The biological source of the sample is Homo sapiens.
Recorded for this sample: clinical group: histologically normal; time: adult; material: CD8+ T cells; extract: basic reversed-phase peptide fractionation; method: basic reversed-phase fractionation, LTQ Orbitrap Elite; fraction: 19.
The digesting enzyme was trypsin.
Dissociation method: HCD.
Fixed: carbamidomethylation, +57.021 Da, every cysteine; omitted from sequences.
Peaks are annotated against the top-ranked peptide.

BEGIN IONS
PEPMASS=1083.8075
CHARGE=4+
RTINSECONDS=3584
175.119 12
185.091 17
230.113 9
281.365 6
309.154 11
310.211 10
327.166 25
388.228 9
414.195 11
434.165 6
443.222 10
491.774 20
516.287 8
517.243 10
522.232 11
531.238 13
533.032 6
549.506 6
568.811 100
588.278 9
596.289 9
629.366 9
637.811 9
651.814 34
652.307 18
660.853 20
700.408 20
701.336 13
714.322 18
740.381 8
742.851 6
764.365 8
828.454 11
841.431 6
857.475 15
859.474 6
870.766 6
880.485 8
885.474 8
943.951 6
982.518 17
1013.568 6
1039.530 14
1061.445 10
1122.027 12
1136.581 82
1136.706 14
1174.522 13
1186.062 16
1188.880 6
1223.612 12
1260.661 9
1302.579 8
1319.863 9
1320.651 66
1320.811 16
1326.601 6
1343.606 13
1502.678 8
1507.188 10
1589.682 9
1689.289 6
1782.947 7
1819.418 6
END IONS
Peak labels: y1 at 175.119, int PGPG at 309.154, int PTQ at 327.166, y3 at 388.228, int TQSP at 414.195, int SQQV at 443.222, y9++ at 491.774, y4 at 516.287, b9-H2O++ at 522.232, b9++ at 531.238, y11++ at 568.811, y5 at 629.366, b11++ at 651.814, y13++ at 660.853, y6 at 700.408, b12++ at 701.336, b6 at 714.322, b13-H2O++ at 742.851, y7 at 828.454, y8 at 885.474, b17++ at 943.951, y9 at 982.518, y23++ at 1223.612
Peptide call: RFEHGSPSYIQVTSPLSQQVQTQSPTQPSPGPGQALQNVR 0.90
Mods: none
Chemical formula: C187H295N57O62
Calculated mass: 4331.1683 Da
Neutral mass: 4331.201 Da
Residues whose order the peaks leave open: R1-S6, P7-Y9, I10-Q11, T13-S17, Q18-Q27, P28-S29, P30-G31, N38-V39